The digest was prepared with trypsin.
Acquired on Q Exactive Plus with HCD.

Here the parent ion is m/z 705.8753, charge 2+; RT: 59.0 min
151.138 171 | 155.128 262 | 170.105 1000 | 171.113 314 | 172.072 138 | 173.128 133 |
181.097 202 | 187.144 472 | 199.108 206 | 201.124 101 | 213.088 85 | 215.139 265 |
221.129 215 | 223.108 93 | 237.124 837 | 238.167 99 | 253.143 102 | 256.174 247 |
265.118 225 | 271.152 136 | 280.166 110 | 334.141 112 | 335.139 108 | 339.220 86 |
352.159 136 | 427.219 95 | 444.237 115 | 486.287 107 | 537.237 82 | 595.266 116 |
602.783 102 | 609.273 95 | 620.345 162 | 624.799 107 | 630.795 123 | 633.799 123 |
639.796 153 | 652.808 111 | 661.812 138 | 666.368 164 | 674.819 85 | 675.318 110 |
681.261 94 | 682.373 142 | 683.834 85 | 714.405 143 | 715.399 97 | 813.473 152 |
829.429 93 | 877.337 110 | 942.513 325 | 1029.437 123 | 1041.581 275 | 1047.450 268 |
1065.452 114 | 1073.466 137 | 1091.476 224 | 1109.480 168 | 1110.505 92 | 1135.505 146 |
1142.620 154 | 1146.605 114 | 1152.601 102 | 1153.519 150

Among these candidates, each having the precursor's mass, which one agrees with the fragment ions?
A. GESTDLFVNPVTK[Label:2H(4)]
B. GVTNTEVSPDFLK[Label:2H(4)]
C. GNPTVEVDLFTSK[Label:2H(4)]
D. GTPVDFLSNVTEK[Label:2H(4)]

The answer is C, GNPTVEVDLFTSK[Label:2H(4)]. How many b and y ions match? 1 for A, 1 for B, 11 for C and 1 for D.

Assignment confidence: firm, 99%
Fragment matches:
942.513 y(8)
1041.581 y(9)
151.138 y(1)
620.345 y(11)²⁺
1142.620 y(10)
813.473 y(7)
714.405 y(6)
172.072 b(2)
352.159 b(4)-H2O
486.287 y(4)
238.167 y(2)
339.220 y(3)